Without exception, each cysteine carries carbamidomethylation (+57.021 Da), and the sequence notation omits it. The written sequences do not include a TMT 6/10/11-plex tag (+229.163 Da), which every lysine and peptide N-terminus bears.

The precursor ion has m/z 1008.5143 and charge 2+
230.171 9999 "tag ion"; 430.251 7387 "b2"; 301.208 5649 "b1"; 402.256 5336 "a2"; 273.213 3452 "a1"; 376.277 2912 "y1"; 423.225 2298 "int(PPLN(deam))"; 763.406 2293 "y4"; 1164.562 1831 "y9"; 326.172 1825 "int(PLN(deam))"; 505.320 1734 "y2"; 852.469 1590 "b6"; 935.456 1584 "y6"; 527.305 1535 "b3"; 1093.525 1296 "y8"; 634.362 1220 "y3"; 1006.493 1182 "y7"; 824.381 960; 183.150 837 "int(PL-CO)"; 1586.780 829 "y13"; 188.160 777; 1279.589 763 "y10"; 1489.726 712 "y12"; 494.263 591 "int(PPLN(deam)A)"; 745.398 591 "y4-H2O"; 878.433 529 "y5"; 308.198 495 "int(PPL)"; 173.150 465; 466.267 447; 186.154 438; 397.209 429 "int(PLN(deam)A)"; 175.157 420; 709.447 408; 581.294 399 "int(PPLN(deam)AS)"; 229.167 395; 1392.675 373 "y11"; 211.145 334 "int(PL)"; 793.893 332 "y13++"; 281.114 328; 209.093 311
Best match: AEPPLN(deam)ASAGDQ(deam)EEK
Confidence: firm, 99%
Mods: deamidation on N6 and deamidation on Q12
Chemical formula: C80[13C]8H140N18[15N]2O33
Calculated mass: 2015.0101 Da
Bonds covered: 14 of 14
Protein: Hypoxia up-regulated protein 1 (Hyou1, Q9JKR6)
Residues: 926-940
Organism: Mus musculus
Neutral mass: 2015.014 Da

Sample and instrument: Sample organism: Mus musculus. Conditions of this sample: strain: C57BL/6J; material: pancreatic islets.